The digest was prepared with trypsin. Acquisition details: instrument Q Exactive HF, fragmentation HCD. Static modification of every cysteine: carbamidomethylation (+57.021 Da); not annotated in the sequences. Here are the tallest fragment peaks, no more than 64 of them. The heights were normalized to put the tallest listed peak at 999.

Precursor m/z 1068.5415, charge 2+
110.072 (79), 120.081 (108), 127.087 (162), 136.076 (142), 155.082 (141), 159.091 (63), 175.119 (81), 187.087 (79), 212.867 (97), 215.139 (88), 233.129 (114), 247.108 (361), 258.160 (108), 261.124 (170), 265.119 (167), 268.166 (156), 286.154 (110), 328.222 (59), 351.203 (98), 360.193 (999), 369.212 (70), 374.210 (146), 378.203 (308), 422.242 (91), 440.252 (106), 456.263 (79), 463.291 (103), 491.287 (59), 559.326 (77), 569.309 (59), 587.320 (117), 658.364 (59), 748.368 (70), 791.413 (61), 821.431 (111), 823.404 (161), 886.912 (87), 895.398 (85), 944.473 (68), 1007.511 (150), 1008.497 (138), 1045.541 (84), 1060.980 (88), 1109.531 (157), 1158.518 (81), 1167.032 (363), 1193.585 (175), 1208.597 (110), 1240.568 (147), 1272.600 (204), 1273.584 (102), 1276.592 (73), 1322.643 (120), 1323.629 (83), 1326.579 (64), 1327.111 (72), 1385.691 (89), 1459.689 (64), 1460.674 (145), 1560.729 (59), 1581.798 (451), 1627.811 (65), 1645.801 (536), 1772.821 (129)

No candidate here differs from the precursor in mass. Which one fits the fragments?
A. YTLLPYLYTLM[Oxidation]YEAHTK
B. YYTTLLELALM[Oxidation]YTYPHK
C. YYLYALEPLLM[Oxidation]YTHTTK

Best fit: A
Matched b and y fragment ions: 12 for A, 0 for B and 1 for C.

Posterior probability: 99%
Identified fragments: 110.072: Imm-H; 136.076: Imm-Y; 215.139: internal-TL; 233.129: internal-PY-CO; 247.108: b2-H2O; 261.124: internal-PY; 265.119: b2; 328.222: internal-TLL; 360.193: b3-H2O; 374.210: internal-LPY; 378.203: b3; 456.263: y4; 463.291: a4; 491.287: b4; 748.368: y6; 823.404: y13^2+; 895.398: y7; 1008.497: y8; 1045.541: y9-CH4SO; 1109.531: y9; 1208.597: y10-CH4SO; 1272.600: y10; 1385.691: y11; 1581.798: y13-CH4SO; 1627.811: y13-H2O; 1645.801: y13
Probable second peptide in the scan: VWPGLTAFPDFSNPDTHEWWYQNLQR (3+), giving 175.119: y1; 286.154: b2; 658.364: y5; 821.431: y6; 1007.511: y7; 1193.585: y8; 1459.689: y10; 1772.821: y13